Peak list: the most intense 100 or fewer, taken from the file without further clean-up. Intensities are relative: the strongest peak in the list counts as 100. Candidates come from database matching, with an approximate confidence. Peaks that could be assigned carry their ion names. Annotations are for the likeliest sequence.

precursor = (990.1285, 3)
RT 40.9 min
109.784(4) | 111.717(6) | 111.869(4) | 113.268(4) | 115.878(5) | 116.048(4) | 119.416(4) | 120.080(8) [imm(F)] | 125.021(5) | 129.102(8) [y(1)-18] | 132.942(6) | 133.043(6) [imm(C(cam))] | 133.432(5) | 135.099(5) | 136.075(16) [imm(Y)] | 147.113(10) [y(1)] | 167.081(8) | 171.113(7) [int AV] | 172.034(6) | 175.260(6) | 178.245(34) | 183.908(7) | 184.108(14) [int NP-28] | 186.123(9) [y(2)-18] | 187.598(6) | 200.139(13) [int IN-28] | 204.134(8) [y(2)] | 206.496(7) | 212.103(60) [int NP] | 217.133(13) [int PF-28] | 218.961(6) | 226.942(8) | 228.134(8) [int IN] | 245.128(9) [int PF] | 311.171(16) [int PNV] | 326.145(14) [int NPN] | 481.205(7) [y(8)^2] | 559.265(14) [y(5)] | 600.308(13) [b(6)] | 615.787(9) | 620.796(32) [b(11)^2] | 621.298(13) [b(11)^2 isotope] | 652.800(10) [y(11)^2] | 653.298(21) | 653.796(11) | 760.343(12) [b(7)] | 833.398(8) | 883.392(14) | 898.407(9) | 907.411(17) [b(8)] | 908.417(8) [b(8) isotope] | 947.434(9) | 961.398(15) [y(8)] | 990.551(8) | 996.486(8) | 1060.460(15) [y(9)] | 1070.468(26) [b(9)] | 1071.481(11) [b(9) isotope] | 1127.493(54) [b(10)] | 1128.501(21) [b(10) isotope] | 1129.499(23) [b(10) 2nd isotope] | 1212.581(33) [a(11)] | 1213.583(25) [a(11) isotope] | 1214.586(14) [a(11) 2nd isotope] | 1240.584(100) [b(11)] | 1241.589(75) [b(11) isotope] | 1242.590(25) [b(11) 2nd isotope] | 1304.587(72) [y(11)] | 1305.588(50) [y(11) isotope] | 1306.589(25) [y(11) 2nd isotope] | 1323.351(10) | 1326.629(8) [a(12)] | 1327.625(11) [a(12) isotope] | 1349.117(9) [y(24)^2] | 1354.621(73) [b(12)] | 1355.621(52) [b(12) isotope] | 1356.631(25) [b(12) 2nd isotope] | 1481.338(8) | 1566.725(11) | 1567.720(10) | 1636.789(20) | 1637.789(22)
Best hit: DRTGAVC[+57.0215]FYGINPNVPFVC[+57.0215]NQHM[+15.9949]AGK - 99%
Mods: carbamidomethylation on C7, carbamidomethylation on C19 and oxidation on M23
Mass error: +2.0 ppm
Explained intensity: 78%
Bond coverage: 14 of 25

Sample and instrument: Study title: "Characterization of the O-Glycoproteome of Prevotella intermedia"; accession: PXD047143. The sample was prepared from Prevotella intermedia ATCC 25611 = DSM 20706. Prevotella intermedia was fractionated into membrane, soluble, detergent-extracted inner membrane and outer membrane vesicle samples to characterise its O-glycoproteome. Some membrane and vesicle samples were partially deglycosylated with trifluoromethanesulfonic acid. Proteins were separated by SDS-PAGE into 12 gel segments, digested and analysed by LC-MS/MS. Experimental condition: strain: ATCC 25611. Protease used: trypsin. MS instrument: Orbitrap Fusion Lumos.